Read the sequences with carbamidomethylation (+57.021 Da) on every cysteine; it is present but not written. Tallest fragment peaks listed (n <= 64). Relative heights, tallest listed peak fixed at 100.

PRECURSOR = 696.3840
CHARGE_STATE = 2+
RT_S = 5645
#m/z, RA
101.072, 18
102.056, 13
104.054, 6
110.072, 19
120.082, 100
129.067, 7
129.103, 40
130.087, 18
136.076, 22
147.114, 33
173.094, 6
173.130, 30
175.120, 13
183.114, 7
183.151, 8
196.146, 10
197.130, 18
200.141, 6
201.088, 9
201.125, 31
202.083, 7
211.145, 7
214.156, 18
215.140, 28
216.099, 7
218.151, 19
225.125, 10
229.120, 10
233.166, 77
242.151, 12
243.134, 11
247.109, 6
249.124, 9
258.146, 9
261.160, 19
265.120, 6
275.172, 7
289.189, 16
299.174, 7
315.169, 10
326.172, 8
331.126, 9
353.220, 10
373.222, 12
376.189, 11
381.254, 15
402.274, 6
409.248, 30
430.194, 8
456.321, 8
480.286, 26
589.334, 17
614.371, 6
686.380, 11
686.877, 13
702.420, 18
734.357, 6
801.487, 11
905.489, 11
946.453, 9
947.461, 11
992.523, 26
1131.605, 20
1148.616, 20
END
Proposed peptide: FIDSQVLSNLQK
Confidence: 99%
Could also be: none found
Mods: none | Error: +5.6 ppm | Explained intensity: 41% | Bonds covered: 7 of 11 | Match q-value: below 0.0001 | Source protein: Protein phosphatase 2A structural subunit (TPD3, Q5ADN1) | Residues: 607-618 | Protein's organism: Candida albicans | Precursor neutral mass: 1390.753 Da | Order not shown by the fragments: F1-I2, S4-Q5, S8-L10
Marked peaks: {"147.114": "y1", "275.172": "y2", "589.334": "y5", "702.420": "y6", "801.487": "y7", "1131.605": "y10", "261.160": "b2", "376.189": "b3", "129.103": "y1-H2O", "130.087": "y1-NH3", "258.146": "y2-NH3", "233.166": "a2", "315.169": "internal SQV", "331.126": "internal DSQ", "430.194": "internal DSQV", "101.072": "Q immonium", "120.082": "F immonium"}

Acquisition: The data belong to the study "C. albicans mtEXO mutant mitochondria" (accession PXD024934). In terms of species, the sample is from Candida albicans. Experimental condition: material: isolated mitochondria; extract: FASP trypsin digest. Cleavage enzyme: trypsin. Run on LTQ Orbitrap Elite, fragmented with HCD.